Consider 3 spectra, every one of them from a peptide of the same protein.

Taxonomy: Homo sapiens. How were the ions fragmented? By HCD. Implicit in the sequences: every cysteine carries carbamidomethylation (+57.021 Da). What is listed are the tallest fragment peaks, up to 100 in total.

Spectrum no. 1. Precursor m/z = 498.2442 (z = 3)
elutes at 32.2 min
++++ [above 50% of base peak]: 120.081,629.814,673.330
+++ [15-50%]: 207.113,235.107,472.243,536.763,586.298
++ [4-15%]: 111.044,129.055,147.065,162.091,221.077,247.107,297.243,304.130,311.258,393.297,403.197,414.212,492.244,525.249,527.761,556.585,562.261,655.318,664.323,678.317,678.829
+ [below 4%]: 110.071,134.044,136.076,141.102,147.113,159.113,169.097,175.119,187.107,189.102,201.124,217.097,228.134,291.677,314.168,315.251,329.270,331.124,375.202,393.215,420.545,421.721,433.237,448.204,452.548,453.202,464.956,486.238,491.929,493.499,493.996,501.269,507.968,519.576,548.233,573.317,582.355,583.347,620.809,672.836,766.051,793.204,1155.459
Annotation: [(175.119, "y1 +R"), (291.677, "y5++"), (421.721, "y7++ +ME"), (472.243, "y8++ +T"), (536.763, "y9++ +E"), (586.298, "y10++ +V"), (629.814, "y11++ +S"), (673.330, "y12++ +S"), (235.107, "b2 +FS"), (527.761, "y9-H2O++"), (620.809, "y11-H2O++"), (664.323, "y12-H2O++"), (217.097, "b2-H2O"), (304.130, "b3-H2O"), (403.197, "b4-H2O"), (207.113, "a2"), (492.244, "precursor-H2O+++"), (159.113, "int(SV-CO)"), (169.097, "int(SV-H2O)"), (187.107, "int(SV)"), (120.081, "imm F")]
Potential peptides: {"FSSVETMEGPPRR": "99%"}

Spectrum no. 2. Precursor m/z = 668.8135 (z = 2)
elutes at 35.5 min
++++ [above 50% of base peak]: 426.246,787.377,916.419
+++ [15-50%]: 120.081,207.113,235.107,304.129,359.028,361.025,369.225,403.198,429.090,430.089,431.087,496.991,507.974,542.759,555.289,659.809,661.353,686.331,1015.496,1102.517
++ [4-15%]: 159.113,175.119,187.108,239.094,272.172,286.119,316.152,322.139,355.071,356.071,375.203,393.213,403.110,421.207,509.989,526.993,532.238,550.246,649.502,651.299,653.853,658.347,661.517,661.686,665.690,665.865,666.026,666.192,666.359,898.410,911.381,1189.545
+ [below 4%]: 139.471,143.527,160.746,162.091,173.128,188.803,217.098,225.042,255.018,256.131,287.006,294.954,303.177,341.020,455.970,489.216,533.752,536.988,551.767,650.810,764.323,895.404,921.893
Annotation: [(175.119, "y1 +R"), (272.172, "y2 +P"), (369.225, "y3 +P"), (426.246, "y4 +G"), (555.289, "y5 +E"), (686.331, "y6 +M"), (787.377, "y7 +T"), (916.419, "y8 +E"), (1015.496, "y9 +V"), (1102.517, "y10 +S"), (551.767, "y10++"), (1189.545, "y11 +S"), (235.107, "b2 +FS"), (322.139, "b3 +S"), (421.207, "b4 +V"), (550.246, "b5 +E"), (651.299, "b6 +T"), (911.381, "b8 +ME"), (898.410, "y8-H2O"), (542.759, "y10-H2O++"), (217.098, "b2-H2O"), (304.129, "b3-H2O"), (403.198, "b4-H2O"), (532.238, "b5-H2O"), (764.323, "b7-H2O"), (207.113, "a2"), (393.213, "a4"), (659.809, "precursor-H2O++"), (159.113, "int(SV-CO)"), (187.108, "int(SV)"), (316.152, "int(SVE)"), (120.081, "imm F")]
Potential peptides: {"FSSVETMEGPPR": "99%"}

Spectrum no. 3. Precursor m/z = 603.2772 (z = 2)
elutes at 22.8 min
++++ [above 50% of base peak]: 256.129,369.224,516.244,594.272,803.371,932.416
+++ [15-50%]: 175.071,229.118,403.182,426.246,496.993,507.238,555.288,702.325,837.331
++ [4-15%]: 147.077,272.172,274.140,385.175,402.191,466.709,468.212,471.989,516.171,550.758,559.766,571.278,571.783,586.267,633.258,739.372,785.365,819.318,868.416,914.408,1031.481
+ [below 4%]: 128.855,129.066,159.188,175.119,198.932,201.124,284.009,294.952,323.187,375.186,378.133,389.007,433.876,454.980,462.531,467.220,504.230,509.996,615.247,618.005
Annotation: [(175.119, "y1 +R"), (272.172, "y2 +P"), (369.224, "y3 +P"), (426.246, "y4 +G"), (555.288, "y5 +E"), (702.325, "y6 +M(+15.99)"), (803.371, "y7 +T"), (402.191, "y7++"), (932.416, "y8 +E"), (466.709, "y8++"), (1031.481, "y9 +V"), (516.244, "y9++"), (559.766, "y10++ +S"), (175.071, "b2 +SS"), (274.140, "b3 +V"), (403.182, "b4 +E"), (504.230, "b5 +T"), (837.331, "b8 +M(+15.99)EG"), (739.372, "y7-CH4SO"), (785.365, "y7-H2O"), (868.416, "y8-CH4SO"), (914.408, "y8-H2O"), (507.238, "y9-H2O++"), (550.758, "y10-H2O++"), (256.129, "b3-H2O"), (385.175, "b4-H2O"), (633.258, "b6-H2O"), (819.318, "b8-H2O"), (147.077, "a2"), (375.186, "a4"), (571.278, "precursor-CH4SO++"), (594.272, "precursor-H2O++"), (201.124, "int(VE-CO)"), (229.118, "int(VE)"), (378.133, "int(ETM(+15.99))")]
Potential peptides: {"SSVETM(+15.99)EGPPR": "99%"}

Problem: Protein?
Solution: Zinc finger protein 581 (ZNF581, Q9P0T4).

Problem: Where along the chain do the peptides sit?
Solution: FSSVETMEGPPR (14-25), FSSVETMEGPPRR (14-26), SSVETMEGPPR (15-25).

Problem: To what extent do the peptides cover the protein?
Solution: Coverage by residue: 13 of 197 (7%).